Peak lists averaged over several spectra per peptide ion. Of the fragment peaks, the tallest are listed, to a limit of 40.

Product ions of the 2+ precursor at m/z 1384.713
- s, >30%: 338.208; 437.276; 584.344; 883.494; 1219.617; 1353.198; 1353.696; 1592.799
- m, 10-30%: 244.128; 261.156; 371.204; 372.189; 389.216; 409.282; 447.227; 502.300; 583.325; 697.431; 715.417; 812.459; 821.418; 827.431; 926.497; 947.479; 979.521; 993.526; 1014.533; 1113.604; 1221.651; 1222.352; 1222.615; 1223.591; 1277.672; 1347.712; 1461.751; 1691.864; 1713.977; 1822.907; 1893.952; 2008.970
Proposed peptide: QILVFLDTM[+15.9949]VMNKPEFMGGVIQNK
Estimated confidence: 0.90
Modifications: oxidation on M9
Marked peaks: [(244.128, "y2-NH3"), (261.156, "y2"), (338.208, "b3-NH3"), (371.204, "y3-H2O"), (372.189, "y3-NH3"), (389.216, "y3"), (437.276, "b4-NH3"), (502.300, "y4"), (584.344, "b5-NH3"), (697.431, "b6-NH3"), (715.417, "y7"), (812.459, "b7-NH3"), (993.526, "y9"), (1219.617, "y11"), (1347.712, "y12"), (1461.751, "y13"), (1592.799, "y14"), (1691.864, "y15")]

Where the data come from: The sample was taken from Escherichia coli. Ion dissociation was performed by HCD.